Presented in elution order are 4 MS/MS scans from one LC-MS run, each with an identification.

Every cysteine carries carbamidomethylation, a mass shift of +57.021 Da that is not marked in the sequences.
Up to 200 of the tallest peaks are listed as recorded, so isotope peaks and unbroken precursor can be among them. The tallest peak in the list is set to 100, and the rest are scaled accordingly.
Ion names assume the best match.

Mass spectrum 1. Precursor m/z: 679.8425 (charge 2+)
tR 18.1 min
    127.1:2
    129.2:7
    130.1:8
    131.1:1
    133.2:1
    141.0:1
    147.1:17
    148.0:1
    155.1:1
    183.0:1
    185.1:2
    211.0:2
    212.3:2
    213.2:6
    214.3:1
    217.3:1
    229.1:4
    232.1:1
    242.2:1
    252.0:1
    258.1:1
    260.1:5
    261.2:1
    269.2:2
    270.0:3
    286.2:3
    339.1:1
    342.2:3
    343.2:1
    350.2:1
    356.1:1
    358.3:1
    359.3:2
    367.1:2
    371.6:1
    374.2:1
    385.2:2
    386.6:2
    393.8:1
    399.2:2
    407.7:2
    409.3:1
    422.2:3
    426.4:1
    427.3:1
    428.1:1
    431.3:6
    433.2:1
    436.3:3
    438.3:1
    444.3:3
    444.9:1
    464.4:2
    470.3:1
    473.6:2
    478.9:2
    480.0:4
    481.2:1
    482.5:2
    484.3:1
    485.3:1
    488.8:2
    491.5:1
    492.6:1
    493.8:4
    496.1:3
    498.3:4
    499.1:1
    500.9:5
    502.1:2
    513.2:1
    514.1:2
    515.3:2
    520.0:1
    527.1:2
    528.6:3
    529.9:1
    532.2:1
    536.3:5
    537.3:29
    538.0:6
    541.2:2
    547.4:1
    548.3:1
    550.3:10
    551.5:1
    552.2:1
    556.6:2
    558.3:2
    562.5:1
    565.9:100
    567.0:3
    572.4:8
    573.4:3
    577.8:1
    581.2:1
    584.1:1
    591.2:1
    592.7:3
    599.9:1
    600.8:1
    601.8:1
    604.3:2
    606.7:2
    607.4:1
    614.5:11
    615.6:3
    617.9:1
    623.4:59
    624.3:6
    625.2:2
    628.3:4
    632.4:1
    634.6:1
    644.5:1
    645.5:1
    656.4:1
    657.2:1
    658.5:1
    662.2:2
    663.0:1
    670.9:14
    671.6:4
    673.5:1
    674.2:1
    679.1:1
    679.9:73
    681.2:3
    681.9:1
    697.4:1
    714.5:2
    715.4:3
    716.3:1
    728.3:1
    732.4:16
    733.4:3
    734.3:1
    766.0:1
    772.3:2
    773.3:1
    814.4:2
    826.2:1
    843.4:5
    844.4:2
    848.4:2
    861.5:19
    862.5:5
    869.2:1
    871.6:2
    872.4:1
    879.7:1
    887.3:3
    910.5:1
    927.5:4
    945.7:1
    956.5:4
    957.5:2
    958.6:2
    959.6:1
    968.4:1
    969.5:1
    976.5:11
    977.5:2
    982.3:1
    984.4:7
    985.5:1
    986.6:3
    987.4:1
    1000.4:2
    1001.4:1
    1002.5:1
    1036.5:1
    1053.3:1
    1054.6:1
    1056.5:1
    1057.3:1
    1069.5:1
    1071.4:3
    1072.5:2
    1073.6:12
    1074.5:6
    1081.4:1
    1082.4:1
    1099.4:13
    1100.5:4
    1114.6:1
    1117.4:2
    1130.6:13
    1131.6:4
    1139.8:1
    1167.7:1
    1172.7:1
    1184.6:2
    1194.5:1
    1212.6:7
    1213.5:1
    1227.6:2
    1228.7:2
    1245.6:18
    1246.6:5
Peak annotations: y1 +K (147.1) | y2 +I (260.1) | y5 +GRV (572.4) | y6 +C (732.4) | y7 +E (861.5) | y8 +D (976.5) | y9 +P (1073.6) | y9++ (537.3) | y10 +G (1130.6) | y10++ (565.9) | y11 +N[Deamidated] (1245.6) | y11++ (623.4) | b2 +IN[Deamidated] (229.1) | b3 +G (286.2) | b9 (1000.4) | b10 +V (1099.4) | b10++ (550.3) | b11 +I (1212.6) | y1-H2O (129.2) | y1-NH3 (130.1) | y6-NH3 (715.4) | y7-H2O (843.4) | y11-H2O (1227.6) | y11-H2O++ (614.5) | b3-NH3 (269.2) | a10 (1071.4) | a11 (1184.6) | prec-H2O++ (670.9) | y5 13C (573.4) | y6-NH3 13C (716.3) | y6 13C (733.4) | y7 13C (862.5) | y8 13C (977.5) | b9 13C (1001.4) | y9 13C (1074.5) | b10 13C (1100.5) | y10 13C (1131.6) | b11 13C (1213.5) | y11-H2O 13C (1228.7) | y11 13C (1246.6)
Assignment: IN[Deamidated]GPDECGRVIK 99%
Molecular formula: C56H95N17O20S | Bonds covered: 10 of 11

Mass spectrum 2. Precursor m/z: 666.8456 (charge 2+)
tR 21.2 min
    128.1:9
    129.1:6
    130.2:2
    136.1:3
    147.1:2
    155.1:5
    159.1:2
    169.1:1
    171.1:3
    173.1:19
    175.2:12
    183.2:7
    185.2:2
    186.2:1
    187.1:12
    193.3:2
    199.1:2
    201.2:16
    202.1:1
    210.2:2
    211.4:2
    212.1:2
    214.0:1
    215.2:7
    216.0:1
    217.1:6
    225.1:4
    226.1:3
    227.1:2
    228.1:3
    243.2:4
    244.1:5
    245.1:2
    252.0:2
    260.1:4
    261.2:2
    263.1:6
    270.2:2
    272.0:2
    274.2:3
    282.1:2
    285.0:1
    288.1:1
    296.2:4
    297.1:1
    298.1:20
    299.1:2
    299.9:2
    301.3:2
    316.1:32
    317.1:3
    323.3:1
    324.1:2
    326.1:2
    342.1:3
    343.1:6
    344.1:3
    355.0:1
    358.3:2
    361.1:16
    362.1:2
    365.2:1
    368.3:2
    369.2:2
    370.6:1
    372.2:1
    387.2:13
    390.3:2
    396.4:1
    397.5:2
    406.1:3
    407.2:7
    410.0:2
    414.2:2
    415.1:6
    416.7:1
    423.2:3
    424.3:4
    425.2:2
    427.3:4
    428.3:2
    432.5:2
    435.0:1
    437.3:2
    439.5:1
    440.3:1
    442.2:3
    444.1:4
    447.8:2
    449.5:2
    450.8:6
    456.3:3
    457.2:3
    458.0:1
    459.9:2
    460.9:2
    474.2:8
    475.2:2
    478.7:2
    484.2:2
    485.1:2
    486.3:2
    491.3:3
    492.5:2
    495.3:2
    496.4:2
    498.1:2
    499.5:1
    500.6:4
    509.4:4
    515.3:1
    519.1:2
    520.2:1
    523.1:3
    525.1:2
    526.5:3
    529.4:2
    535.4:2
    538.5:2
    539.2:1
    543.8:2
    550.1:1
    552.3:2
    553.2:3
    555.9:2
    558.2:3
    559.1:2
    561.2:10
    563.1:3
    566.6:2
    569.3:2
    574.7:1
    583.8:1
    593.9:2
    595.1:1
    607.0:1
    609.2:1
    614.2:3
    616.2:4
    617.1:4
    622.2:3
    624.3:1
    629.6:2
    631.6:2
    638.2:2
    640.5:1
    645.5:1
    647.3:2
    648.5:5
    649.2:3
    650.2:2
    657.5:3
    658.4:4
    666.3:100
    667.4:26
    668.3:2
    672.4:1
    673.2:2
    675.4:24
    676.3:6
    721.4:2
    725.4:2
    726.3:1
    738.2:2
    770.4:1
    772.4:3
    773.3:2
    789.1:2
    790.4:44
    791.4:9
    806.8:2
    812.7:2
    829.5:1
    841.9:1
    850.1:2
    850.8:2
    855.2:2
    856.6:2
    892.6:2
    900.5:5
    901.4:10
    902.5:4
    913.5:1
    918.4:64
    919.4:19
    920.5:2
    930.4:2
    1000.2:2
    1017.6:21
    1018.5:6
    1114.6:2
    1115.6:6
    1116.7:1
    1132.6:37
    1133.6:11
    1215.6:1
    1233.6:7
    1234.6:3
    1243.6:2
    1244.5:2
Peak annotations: y1 +R (175.2) | y2 +V (274.2) | y3 +S (361.1) | y4 +I (474.2) | y5 +S (561.2) | y6 +N (675.4) | y7 +D (790.4) | y8 +Q (918.4) | y9 +V (1017.6) | y10 +D (1132.6) | y11 +T (1233.6) | b2 +VT (201.2) | b3 +D (316.1) | b4 +V (415.1) | y8-H2O (900.5) | y8-NH3 (901.4) | y8-H2O++ (450.8) | y10-NH3 (1115.6) | y11-H2O (1215.6) | b2-H2O (183.2) | b3-H2O (298.1) | a2 (173.1) | a4 (387.2) | a5 (515.3) | y3 13C (362.1) | y4 13C (475.2) | y6 13C (676.3) | y7 13C (791.4) | y8-NH3 13C (902.5) | y8 13C (919.4) | y9 13C (1018.5) | y10-NH3 13C (1116.7) | y10 13C (1133.6) | y11 13C (1234.6)
Assignment: VTDVQDNSISVR 99%
Molecular formula: C54H93N17O22 | Bonds covered: 11 of 11 | Cleavage: one end was not made by the enzyme

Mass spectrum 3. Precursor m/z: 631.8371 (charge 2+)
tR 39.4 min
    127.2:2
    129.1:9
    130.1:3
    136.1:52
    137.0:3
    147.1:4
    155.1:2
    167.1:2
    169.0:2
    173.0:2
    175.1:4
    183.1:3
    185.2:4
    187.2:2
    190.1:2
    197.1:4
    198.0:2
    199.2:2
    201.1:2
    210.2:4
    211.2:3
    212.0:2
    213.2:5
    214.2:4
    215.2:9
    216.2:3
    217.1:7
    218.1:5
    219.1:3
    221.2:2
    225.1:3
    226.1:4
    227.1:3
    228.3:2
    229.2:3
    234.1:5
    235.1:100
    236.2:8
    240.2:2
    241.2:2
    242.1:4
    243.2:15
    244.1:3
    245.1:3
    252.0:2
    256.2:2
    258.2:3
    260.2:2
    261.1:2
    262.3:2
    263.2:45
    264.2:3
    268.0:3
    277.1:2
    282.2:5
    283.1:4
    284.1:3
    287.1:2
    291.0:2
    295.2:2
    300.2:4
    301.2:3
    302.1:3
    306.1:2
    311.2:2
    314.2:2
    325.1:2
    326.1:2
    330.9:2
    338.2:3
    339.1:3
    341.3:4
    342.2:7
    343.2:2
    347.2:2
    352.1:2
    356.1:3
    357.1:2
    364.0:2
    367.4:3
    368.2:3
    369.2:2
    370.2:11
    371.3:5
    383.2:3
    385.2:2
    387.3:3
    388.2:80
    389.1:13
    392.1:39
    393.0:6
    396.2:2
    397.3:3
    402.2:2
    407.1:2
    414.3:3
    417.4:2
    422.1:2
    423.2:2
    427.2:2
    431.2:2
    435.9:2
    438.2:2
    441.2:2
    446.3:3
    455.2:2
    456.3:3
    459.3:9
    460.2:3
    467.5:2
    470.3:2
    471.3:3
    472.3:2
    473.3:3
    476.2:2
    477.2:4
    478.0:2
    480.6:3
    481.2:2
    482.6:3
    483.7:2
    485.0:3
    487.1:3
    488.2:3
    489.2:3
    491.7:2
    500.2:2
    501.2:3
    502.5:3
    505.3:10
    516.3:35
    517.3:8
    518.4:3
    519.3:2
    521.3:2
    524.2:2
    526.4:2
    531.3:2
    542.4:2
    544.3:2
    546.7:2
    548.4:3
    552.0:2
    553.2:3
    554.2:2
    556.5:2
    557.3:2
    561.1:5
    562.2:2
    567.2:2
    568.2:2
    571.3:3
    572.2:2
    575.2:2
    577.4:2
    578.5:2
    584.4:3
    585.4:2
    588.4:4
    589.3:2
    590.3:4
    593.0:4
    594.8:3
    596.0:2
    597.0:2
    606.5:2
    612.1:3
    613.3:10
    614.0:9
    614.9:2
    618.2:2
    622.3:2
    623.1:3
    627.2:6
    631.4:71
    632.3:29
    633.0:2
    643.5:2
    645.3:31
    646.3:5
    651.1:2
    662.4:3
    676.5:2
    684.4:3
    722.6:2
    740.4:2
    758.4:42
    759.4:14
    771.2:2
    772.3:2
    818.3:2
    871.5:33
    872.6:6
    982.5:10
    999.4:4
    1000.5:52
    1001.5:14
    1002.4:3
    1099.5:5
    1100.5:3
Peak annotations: y1 +K (147.1) | y2 +S (234.1) | y4 +PG (388.2) | y5 +A (459.3) | y6 +G (516.3) | y7 +E (645.3) | y8 +L (758.4) | y9 +I (871.5) | y10 +E (1000.5) | b2 +YV (263.2) | b3 +E (392.1) | b4 +I (505.3) | y1-H2O (129.1) | y4-H2O (370.2) | y8-H2O (740.4) | y10-H2O (982.5) | a2 (235.1) | a5 (590.3) | y4 13C (389.1) | b3 13C (393.0) | y5 13C (460.2) | y6 13C (517.3) | y7 13C (646.3) | y8 13C (759.4) | y9 13C (872.6) | y10 13C (1001.5)
Assignment: YVEILEGAPGSK 99%
Molecular formula: C57H91N13O19 | Bonds covered: 9 of 11 | Cleavage: one end was not made by the enzyme

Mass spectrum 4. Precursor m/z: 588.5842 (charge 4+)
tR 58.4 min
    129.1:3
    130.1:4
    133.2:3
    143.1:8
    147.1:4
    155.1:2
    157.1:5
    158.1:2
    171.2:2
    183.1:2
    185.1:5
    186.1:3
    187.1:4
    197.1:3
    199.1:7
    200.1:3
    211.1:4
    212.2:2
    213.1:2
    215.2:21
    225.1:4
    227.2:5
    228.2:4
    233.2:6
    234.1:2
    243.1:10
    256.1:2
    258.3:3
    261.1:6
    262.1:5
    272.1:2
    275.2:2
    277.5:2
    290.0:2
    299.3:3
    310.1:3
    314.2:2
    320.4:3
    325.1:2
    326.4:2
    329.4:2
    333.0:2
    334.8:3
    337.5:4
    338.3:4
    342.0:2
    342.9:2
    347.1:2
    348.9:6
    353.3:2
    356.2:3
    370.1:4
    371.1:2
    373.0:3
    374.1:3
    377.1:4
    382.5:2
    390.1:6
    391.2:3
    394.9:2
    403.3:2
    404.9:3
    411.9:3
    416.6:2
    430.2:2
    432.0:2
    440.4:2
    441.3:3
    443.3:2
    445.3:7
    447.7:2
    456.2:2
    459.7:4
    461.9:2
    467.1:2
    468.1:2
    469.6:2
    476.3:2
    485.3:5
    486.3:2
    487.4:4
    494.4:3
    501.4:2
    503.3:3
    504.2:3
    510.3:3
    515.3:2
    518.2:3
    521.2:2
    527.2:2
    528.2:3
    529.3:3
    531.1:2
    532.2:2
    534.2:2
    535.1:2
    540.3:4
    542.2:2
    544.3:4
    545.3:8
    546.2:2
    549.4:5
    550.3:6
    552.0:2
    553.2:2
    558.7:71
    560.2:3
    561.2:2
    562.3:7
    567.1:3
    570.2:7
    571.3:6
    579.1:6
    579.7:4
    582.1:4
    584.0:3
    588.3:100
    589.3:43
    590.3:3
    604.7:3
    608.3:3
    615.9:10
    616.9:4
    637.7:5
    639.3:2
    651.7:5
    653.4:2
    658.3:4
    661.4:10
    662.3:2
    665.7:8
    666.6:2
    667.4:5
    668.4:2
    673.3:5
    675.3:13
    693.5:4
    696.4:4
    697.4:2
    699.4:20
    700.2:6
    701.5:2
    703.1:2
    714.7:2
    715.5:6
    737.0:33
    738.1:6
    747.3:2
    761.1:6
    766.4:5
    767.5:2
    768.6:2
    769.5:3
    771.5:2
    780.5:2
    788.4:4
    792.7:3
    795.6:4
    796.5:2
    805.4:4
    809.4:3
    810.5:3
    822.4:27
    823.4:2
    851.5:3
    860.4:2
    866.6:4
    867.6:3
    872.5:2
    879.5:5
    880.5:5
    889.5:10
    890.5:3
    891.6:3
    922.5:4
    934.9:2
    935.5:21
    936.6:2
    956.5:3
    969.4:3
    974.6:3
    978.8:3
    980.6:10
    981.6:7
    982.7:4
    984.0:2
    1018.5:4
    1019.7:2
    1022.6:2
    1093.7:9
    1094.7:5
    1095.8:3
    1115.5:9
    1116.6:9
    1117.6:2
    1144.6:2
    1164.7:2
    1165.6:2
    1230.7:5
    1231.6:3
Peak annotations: y1 +K (147.1) | y2 +Q (275.2) | y6 (788.4) | y7 +T (889.5) | y7++ (445.3) | y8 +E (1018.5) | y9 +P (1115.5) | y9++ (558.7) | y10 +D (1230.7) | y10++ (615.9) | y11++ +V (665.7) | y17+++ (661.4) | y18+++ +N (699.4) | y19+++ +L (737.0) | b2 +AA (143.1) | b5 +LNA (441.3) | b6 +V (540.3) | b7 +R (696.4) | b20-H2O++ (1093.7) | b7 13C (697.4) | y7 13C (890.5) | y10 13C (1231.6)
Assignment: AALNAVRLLVVDPETDERLQK at M+1 99%
Molecular formula: C102H176N30O33 | Bonds covered: 14 of 20

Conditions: In terms of species, the sample is from Sus scrofa domesticus. Sample conditions: strain: Duroc; material: seminal plasma extracellular vesicles; method: nano-LC C18, Orbitrap Fusion Lumos, positive mode, data-dependent acquisition. Proteins were digested with trypsin. Fragmentation used: HCD. Fragment tolerance: 0.5 m/z.